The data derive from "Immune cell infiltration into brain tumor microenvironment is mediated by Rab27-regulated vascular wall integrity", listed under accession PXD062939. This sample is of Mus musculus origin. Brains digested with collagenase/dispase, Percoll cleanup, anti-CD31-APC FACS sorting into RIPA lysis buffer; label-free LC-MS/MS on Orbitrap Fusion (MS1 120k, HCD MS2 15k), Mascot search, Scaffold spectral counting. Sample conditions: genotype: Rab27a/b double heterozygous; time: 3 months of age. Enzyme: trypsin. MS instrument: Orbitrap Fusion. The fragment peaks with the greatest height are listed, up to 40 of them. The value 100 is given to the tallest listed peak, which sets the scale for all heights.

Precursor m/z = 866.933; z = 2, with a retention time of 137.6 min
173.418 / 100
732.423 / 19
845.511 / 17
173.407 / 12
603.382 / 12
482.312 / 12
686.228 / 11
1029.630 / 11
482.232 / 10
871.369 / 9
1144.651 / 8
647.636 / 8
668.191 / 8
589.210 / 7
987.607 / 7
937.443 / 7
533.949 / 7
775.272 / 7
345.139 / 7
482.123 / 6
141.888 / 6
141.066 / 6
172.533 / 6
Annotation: [(345.139, "b4"), (589.210, "b6"), (603.382, "y5"), (686.228, "b7-H2O"), (732.423, "y6"), (775.272, "b8"), (845.511, "y7"), (1029.630, "y9"), (1144.651, "y10")]
Best candidate: [Formyl]-GTGTDEDALIEILTTR, less likely